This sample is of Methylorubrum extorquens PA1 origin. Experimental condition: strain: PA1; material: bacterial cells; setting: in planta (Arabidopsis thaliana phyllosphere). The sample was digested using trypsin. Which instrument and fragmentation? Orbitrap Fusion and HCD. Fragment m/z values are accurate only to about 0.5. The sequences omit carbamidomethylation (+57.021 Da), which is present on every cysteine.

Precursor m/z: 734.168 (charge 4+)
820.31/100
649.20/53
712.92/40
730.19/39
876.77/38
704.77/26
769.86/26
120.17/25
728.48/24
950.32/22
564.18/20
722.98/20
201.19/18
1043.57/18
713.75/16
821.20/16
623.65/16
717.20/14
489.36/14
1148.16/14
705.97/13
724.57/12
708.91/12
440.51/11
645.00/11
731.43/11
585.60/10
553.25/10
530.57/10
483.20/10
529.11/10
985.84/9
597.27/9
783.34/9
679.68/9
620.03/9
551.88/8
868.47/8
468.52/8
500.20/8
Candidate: DLGPAVSPLNAFLTLQGIETLPLRIER - probable, 90%
Chemical formula: C133H221N35O39; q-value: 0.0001; Measured neutral mass: 2932.643 Da
Fragment annotation: 820.31 -> y14++, 649.20 -> y11++, 712.92 -> y12++, 876.77 -> y15++, 769.86 -> y13++, 120.17 -> imm. F, 950.32 -> y16++, 201.19 -> a2, 1148.16 -> y20++, 553.25 -> b6, 985.84 -> y17++, 783.34 -> y6